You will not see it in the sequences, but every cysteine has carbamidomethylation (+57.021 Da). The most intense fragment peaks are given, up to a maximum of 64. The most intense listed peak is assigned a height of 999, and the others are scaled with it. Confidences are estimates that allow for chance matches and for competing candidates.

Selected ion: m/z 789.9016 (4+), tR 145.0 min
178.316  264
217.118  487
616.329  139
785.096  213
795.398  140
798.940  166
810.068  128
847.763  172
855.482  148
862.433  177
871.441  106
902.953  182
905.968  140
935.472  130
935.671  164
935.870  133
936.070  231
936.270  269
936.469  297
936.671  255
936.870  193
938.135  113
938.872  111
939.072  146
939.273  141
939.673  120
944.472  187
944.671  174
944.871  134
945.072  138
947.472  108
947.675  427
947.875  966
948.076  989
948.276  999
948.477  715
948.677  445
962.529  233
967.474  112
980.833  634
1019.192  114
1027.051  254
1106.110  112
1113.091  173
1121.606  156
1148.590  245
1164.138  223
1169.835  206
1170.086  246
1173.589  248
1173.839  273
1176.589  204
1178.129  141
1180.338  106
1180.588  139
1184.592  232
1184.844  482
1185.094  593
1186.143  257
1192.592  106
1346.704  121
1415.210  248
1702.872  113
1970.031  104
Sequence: AIAEMISEEDLKEAEKELAQQALAEAKPT (0.90)
Mass error: -4.3 ppm
Intensity explained: 18%
Cleavages seen: 9 of 28
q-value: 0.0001
Order taken from the database: A1-E8, E9-K12, E13-K16, L18-A22, E25-A26, P28-T29
Assigned peaks: 217.12 (y2), 616.33 (y6), 905.97 (z17++), 1148.59 (z21++), 810.07 (b22+++), 847.76 (b23+++), 871.44 (b24+++), 938.14 (b26+++), 980.83 (b27+++), 862.43 (c8), 902.95 (c16++), 967.47 (c17++), 1415.21 (c26++)

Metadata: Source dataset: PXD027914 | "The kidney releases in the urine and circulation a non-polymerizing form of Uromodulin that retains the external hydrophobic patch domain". Sample details: organism: Homo sapiens; method: Orbitrap Fusion Lumos, trypsin digest, EThcD. Digest: trypsin. Which fragmentation method? EThcD.